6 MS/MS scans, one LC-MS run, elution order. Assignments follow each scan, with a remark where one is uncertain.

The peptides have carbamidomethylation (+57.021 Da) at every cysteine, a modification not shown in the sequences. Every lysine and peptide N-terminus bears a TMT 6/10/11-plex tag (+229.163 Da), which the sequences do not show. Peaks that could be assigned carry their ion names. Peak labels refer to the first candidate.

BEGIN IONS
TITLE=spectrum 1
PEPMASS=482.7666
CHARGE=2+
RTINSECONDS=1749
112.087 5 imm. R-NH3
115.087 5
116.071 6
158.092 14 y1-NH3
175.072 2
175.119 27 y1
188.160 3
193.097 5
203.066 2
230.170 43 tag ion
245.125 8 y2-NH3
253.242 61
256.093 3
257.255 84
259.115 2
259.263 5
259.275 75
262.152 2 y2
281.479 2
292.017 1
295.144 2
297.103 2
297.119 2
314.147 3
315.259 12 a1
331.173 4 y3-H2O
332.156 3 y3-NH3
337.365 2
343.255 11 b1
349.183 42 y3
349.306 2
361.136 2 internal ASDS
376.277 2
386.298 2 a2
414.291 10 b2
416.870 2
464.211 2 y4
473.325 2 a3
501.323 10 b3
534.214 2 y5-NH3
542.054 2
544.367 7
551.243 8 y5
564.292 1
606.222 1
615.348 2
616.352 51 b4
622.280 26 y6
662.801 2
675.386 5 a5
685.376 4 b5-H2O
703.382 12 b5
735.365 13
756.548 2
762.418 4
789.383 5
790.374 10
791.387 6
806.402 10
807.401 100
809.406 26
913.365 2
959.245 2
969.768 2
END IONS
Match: IASDSSR [probable, 95%]
Elemental formula: C36[13C]4H70N11[15N]O15

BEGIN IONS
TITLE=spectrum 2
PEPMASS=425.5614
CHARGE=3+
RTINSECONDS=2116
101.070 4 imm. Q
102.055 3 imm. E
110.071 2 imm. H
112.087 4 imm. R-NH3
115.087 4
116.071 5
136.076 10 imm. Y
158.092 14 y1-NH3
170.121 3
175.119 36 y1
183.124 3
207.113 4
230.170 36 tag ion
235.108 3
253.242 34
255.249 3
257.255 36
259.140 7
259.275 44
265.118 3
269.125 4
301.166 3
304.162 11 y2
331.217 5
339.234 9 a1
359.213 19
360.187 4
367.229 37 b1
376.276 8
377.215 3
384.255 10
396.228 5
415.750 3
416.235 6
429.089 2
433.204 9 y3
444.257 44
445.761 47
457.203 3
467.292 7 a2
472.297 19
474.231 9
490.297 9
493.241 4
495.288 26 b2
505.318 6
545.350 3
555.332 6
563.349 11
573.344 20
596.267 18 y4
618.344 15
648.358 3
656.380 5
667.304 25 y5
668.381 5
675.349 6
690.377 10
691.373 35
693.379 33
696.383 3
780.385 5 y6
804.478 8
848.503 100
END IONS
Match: HQLAYEER [confident, 98%]
Elemental formula: C53[13C]4H88N15[15N]O17; Protein: glutamate synthase (ferredoxin) (MGAL_10B086331, A0A8B6E3G0)

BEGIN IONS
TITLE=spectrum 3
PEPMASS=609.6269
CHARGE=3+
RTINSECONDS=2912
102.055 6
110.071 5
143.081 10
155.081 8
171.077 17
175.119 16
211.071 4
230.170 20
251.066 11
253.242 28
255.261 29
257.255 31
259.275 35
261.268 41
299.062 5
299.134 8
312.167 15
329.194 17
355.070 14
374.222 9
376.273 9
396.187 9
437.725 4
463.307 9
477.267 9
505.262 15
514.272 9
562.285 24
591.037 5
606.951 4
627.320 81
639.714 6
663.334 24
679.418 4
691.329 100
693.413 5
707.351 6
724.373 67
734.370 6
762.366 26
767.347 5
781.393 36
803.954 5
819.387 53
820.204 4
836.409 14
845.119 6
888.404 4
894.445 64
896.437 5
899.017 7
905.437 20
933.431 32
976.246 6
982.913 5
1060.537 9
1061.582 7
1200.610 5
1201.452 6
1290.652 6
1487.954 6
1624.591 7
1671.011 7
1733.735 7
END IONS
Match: unassigned

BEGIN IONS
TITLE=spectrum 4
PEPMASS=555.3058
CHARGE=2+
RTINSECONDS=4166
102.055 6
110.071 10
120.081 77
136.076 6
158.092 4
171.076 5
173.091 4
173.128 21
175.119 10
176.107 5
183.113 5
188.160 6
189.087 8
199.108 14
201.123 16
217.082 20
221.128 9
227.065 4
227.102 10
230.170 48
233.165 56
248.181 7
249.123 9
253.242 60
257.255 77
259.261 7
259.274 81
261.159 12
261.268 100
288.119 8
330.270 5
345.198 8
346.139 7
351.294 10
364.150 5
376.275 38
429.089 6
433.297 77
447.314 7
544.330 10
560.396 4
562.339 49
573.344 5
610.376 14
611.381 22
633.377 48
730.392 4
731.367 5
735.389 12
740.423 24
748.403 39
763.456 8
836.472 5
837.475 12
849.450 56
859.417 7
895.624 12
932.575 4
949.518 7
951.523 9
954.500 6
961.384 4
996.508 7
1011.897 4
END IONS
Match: no confident match

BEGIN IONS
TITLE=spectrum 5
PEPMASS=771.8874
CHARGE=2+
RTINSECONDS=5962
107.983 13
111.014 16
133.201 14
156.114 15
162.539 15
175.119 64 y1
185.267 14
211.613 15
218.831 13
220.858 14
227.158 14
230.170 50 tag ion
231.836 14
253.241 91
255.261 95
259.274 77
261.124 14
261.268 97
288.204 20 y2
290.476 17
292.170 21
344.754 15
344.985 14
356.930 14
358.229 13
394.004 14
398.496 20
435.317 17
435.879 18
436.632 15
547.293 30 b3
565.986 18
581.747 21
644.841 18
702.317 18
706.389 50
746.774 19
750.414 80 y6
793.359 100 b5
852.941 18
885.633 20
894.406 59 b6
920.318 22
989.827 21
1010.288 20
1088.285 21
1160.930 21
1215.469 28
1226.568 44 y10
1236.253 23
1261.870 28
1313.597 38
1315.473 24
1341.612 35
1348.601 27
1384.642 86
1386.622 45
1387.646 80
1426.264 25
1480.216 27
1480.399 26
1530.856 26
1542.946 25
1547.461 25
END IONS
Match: STEMDTPYTIR [probable, 85%]
Elemental formula: C63[13C]4H108N15[15N]O23S; Protein: Ubiquitin-like domain-containing protein (MGAL_10B019503, A0A8B6FCP3)

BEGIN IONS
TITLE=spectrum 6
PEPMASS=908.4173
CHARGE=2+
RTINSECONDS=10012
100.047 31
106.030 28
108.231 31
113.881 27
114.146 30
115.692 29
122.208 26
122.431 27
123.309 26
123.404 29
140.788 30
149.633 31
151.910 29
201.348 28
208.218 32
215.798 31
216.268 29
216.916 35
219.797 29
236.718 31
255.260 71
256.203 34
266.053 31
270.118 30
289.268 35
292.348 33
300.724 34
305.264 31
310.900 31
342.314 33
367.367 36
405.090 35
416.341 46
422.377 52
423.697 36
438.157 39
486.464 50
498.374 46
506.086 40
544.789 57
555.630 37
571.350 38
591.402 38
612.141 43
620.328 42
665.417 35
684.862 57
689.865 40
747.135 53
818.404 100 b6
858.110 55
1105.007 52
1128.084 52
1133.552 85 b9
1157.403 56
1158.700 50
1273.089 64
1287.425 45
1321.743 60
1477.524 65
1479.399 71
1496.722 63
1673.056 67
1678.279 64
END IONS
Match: SSLDADLDSYMQQN [unlikely, 30%]

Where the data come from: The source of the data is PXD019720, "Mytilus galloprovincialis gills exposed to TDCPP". Sample species: Mytilus galloprovincialis. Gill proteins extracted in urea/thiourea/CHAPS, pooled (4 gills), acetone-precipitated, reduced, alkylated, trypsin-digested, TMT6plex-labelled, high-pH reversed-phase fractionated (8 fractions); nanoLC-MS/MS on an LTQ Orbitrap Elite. Experimental condition: run type: fraction series; material: gills; mixed conditions: control, solvent control (acetone) and TDCPP 10 µg/L at 7 and 28 days; extract: high pH reversed-phase peptide fraction; fraction: fraction 2. Digestion protease: trypsin. The data come from LTQ Orbitrap Elite.